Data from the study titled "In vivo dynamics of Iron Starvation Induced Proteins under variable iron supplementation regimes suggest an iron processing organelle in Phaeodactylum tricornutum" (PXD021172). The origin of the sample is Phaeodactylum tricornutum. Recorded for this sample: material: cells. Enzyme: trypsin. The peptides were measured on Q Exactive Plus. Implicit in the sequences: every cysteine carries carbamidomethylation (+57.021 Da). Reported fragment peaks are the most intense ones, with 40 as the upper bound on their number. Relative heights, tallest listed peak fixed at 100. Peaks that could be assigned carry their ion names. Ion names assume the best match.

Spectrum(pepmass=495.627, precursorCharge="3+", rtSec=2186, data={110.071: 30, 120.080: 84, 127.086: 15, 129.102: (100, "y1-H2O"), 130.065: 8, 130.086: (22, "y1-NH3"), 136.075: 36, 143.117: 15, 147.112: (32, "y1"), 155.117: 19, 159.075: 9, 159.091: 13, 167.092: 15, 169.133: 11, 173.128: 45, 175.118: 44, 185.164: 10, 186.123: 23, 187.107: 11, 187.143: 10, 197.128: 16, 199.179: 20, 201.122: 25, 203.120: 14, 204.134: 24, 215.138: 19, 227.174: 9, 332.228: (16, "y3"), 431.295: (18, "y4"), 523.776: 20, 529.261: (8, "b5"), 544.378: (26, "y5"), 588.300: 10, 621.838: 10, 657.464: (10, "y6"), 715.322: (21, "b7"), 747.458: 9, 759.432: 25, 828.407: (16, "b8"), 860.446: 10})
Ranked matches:
- KN[+0.9840]GVEADLILVGKK: 95%
Chemical formula: C66H117N17O21 | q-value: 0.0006 | Source protein: ATP synthase gamma chain, chloroplastic (ATPC, Q41075) | Species: Phaeodactylum tricornutum | Order not fixed by the main ion series: K1-E5, A6-D7, G12-K13